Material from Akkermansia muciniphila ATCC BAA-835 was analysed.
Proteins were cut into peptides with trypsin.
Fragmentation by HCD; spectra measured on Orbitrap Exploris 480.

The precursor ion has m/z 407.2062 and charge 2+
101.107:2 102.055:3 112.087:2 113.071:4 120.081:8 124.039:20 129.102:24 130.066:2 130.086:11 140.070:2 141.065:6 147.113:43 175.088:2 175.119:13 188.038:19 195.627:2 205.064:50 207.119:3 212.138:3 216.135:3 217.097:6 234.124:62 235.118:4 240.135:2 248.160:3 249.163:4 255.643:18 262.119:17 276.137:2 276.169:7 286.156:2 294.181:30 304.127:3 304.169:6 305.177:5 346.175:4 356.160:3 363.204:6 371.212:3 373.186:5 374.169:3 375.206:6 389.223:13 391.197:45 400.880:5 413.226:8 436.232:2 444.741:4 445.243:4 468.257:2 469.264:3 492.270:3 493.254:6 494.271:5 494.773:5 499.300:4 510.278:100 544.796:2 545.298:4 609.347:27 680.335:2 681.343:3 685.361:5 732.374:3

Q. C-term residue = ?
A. Residue: arginine (R).

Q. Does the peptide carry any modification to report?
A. Yes, it bears oxidation on M2.

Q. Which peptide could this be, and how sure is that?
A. GM[Oxidation]VPHTR (99%)

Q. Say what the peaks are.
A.
112.087 immonium R-NH3
141.065 b2-CH4SO
175.119 y1
205.064 b2
240.135 b3-CH4SO
255.643 y4++
276.137 a3
276.169 y2
305.177 y5++
375.206 precursor-CH4SO++
413.226 y3
492.270 y4-H2O
493.254 y4-NH3
510.278 y4
609.347 y5

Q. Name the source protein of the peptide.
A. Large ribosomal subunit protein uL13 (rplM, B2URH4), residues 107 to 113.

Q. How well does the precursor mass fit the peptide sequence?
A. A theoretical m/z of 407.2054 puts the error at +1.9 ppm.